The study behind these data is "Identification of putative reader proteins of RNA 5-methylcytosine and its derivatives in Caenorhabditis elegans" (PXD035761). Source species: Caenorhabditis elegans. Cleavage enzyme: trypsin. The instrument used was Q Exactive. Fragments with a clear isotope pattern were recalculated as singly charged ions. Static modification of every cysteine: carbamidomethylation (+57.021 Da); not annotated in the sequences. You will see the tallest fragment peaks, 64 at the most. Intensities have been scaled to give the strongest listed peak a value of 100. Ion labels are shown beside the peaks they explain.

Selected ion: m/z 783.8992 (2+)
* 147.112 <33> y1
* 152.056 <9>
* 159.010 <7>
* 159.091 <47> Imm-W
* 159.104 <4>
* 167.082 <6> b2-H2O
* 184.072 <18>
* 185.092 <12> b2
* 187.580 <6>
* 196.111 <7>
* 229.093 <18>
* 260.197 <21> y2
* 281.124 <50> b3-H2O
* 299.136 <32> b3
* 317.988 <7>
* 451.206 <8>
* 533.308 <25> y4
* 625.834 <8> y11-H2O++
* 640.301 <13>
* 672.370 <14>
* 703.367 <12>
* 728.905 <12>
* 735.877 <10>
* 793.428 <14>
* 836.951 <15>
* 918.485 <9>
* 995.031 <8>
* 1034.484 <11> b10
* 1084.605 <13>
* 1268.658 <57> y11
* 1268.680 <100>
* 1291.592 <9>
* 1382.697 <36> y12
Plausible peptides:
1) PSNPSSHEVVSWIK	85%
Chemical formula: C70H107N19O22
Precursor error: +0.0 ppm
Bond coverage: 5 of 13
Protein's organism: Caenorhabditis elegans
Precursor neutral mass: 1565.784 Da
Stretches of unproven order: P1-S2, P4-V10, S11-W12